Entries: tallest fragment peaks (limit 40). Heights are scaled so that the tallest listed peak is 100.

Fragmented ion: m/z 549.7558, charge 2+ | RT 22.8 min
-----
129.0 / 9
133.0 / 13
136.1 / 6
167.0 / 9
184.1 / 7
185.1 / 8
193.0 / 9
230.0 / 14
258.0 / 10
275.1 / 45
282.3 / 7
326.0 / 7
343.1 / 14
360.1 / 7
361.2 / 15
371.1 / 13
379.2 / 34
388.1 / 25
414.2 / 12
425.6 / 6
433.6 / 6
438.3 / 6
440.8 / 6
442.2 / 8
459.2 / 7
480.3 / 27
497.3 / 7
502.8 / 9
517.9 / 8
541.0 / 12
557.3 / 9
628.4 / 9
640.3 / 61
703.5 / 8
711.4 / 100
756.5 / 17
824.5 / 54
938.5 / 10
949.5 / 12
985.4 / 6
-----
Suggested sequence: C[Carbamidomethyl]NLAC[Carbamidomethyl]TPPR[Label:13C(6)15N(4)] (99%)
PTMs: carbamidomethylation on C1, carbamidomethylation on C5 and a heavy SILAC label on R9
Calculated mass: 1097.4986 Da
Matched intensity: 71%
Species: Homo sapiens
Observed mass: 1097.497 Da
Stretches of unproven order: none
What each peak is:
133.0	a1
167.0	y1-H2O
185.1	y1
258.0	b2-NH3
275.1	b2
282.3	y2
360.1	a3
361.2	y3-H2O
371.1	b3-NH3
379.2	y3
388.1	b3
442.2	b4-NH3
459.2	b4
480.3	y4
541.0	parent-H2O++
640.3	y5
711.4	y6
824.5	y7
938.5	y8

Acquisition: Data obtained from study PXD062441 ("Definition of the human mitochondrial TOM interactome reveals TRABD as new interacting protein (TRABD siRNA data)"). This one is from Homo sapiens. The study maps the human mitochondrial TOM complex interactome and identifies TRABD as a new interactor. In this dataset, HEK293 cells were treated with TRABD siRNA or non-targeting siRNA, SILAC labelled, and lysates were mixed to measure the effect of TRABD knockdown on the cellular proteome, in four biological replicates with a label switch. Experimental condition: strain: HEK293 Flp-In T-REx; material: whole cell lysate; medium: SILAC DMEM high glucose with 10% dialyzed FBS; time: 72 h after siRNA transfection; silac mix: TRABD siRNA versus non-targeting siRNA. The sample was digested using trypsin. Instrument: Orbitrap Ascend; fragmentation: HCD. MS2 resolution: low (0.5 m/z tolerance).